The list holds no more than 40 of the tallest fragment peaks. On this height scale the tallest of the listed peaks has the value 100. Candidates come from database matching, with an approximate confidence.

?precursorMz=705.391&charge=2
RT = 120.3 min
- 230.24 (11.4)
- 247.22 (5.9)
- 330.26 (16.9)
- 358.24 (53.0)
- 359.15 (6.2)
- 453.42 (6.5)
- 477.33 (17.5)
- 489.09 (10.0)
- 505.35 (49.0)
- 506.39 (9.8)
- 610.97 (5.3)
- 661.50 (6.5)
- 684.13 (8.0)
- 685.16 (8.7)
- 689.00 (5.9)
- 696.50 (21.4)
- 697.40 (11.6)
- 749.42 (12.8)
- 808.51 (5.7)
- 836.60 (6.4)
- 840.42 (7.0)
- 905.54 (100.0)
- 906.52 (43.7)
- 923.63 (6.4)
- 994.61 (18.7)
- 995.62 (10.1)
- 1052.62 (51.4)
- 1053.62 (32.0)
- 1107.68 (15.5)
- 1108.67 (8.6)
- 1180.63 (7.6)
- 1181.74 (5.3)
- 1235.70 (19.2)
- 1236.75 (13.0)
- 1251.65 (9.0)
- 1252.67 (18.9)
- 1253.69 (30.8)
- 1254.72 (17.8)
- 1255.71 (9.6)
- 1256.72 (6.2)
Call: [TMT6plex]-QFPFSSALQR (99%)
PTMs: a TMT 6/10/11-plex tag on the N-terminus | Theoretical neutral mass: 1408.7666 Da | Intensity explained: 74% | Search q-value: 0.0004 | Observed mass: 1408.767 Da | Order not shown by the fragments: P3-F4
Ion assignments:
y8+ 905.54
b1+ 358.24
y9+ 1052.62
b2+ 505.35
y8+ 13C 906.52
y9+ 13C 1053.62
precursor-H2O++ 696.50
b9+ 1235.70
b7+ 994.61
a2+ 477.33
a1+ 330.26
b8+ 1107.68
b9+ 13C 1236.75
b4+ 749.42
b7+ 13C 995.62
b2+ 13C 506.39
b8+ 13C 1108.67
y8++ 453.42
y6+ 661.50
b6+ 923.63
b5+ 836.60
b1+ 13C 359.15

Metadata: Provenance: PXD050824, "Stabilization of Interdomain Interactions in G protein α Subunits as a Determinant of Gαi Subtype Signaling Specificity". Sampled organism(s): Homo sapiens. Digestion of the proteins employed trypsin. Peptides were fragmented with CID and the spectra were recorded on Orbitrap Fusion. Fragment m/z values are accurate only to about 0.5.